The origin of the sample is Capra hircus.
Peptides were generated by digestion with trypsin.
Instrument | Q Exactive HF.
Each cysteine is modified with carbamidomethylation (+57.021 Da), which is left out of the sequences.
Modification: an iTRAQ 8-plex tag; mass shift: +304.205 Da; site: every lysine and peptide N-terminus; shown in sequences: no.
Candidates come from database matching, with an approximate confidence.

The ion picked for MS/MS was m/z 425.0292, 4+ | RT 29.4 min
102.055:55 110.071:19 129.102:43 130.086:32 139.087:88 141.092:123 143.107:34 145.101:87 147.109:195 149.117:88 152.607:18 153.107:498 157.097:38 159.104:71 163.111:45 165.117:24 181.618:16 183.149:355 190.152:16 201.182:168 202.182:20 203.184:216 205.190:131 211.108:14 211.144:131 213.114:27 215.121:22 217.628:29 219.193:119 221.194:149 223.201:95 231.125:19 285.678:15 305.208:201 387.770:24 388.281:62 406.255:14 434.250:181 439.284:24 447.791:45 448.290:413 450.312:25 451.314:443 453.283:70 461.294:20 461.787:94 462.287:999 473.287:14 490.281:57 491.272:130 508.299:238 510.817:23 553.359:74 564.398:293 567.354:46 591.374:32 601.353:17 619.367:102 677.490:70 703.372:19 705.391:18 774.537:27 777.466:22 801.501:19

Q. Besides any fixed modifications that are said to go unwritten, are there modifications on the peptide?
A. No.

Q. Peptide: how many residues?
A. 7 residues.

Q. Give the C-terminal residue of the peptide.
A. K = lysine.

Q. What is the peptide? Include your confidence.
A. EGKPLLK (firm)

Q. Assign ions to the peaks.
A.
102.06 immonium E
305.21 intact tag
387.77 y4++
406.26 a1+
434.25 b1+
451.31 y1+
453.28 b3-H2O++
462.29 b3++
491.27 b2+
510.82 b4++
564.40 y2+
567.35 b5++
677.49 y3+
774.54 y4+

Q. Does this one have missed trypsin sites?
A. It has none.